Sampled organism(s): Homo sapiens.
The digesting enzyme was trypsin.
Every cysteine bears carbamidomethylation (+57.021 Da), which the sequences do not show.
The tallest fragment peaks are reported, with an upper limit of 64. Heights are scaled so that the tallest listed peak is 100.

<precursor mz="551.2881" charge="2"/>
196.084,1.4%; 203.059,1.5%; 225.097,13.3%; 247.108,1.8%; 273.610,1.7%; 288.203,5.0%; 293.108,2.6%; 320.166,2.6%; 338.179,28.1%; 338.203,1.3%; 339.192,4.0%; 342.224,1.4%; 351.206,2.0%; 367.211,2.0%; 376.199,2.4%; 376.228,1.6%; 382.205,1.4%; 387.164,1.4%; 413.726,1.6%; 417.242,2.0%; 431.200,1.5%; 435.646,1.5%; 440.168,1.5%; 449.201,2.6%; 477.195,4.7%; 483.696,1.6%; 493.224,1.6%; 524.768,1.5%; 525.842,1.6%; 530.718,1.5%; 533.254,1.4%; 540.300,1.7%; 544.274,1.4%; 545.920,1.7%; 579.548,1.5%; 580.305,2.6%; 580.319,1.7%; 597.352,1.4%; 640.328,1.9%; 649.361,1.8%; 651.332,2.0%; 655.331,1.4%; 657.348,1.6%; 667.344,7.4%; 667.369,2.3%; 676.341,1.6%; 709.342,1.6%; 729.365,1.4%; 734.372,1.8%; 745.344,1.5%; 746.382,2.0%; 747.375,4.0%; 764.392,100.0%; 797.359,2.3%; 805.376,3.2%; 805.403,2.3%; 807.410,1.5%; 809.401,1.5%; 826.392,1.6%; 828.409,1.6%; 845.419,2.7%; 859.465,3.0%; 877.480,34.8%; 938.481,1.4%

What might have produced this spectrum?
SHLPSYELR
Match confidence: 99%

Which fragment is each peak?
y6 764.392
y7 877.480
b3 338.179
b2 225.097
y5 667.344
y2 288.203
internal PSYE 477.195
y6-NH3 747.375
y7-H2O 859.465
b3-H2O 320.166
y4 580.305
y6-H2O 746.382
y3 417.242
internal SYEL 493.224

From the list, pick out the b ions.
b2 and b3.

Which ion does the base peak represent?
Assignment for m/z 764.392: y6, i.e. the last 6 residues (PSYELR), charge 1+.

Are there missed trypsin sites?
No.